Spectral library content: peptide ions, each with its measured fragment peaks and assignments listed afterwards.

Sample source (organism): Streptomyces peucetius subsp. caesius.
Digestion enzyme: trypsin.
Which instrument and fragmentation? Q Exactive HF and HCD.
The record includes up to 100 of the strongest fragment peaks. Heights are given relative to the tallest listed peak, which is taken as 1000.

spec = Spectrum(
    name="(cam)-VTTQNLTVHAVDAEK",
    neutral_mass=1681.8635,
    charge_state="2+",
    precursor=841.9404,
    masses=[119.082, 129.102, 130.087, 147.113, 167.118, 175.120, 184.144, 185.092, 185.129, 195.113, 209.104, 212.139, 213.124, 230.113, 230.151, 237.134, 240.134, 243.108, 258.145, 276.155, 296.158, 301.502, 304.161, 308.170, 311.171, 323.171, 341.181, 344.157, 347.195, 356.195, 409.220, 423.197, 440.216, 451.225, 457.241, 462.217, 469.237, 487.252, 494.233, 540.275, 553.786, 554.296, 559.286, 561.287, 584.269, 593.295, 601.292, 623.297, 632.326, 636.334, 654.333, 694.350, 713.369, 714.380, 730.041, 736.404, 745.888, 751.366, 763.886, 769.384, 778.370, 794.409, 797.411, 810.918, 823.394, 824.403, 833.424, 850.445, 865.451, 868.452, 896.478, 936.477, 946.568, 964.519, 969.503, 1050.513, 1051.539, 1079.541, 1082.587, 1106.562, 1122.593, 1128.551, 1178.593, 1179.588, 1196.623, 1279.619, 1290.623, 1306.660, 1307.649, 1324.678, 1336.698, 1381.661, 1407.699, 1408.723, 1425.736, 1509.730, 1526.773, 1527.750, 1536.746, 1537.749],
    heights=[26, 1000, 105, 111, 40, 29, 36, 57, 240, 21, 42, 105, 234, 68, 186, 21, 243, 41, 325, 62, 25, 56, 43, 35, 53, 69, 232, 74, 141, 27, 45, 61, 24, 22, 38, 137, 28, 50, 42, 21, 23, 28, 24, 105, 28, 25, 91, 49, 185, 26, 34, 27, 52, 117, 25, 28, 27, 56, 44, 355, 22, 30, 46, 23, 43, 87, 25, 28, 55, 159, 29, 33, 24, 32, 351, 44, 78, 37, 112, 25, 39, 37, 28, 31, 203, 30, 27, 48, 91, 68, 34, 32, 35, 46, 280, 26, 65, 49, 25, 32],
    ion=["", "a1", "y1-17", "y1", "", "", "", "", "", "", "HA internal", "", "", "TQ internal", "a2", "VH internal", "b2-18", "QN internal", "b2", "y2", "", "", "", "VHA internal", "", "", "b3-18", "TQN internal", "y3", "QNL internal", "TVHA internal", "HAVD internal", "", "", "TQNL internal", "y4", "b4-18", "b4", "", "", "", "", "", "y5", "b5-17", "", "b5", "", "y6", "", "y12-17(2+)", "", "y13(2+)", "b6", "", "", "", "y7-18", "y14(2+)", "y7", "", "", "b7-18", "", "", "", "precursor-17(2+)", "y8-18", "", "y8", "b8-18", "", "", "", "y9", "", "b9", "", "y10", "", "b10", "", "", "y11-17", "y11", "", "", "y12-18", "y12-17", "y12", "b12", "", "b13", "y13-17", "y13", "y14-17", "y14", "", "b14", "b14 iso1"]
)
ID confidence: 85%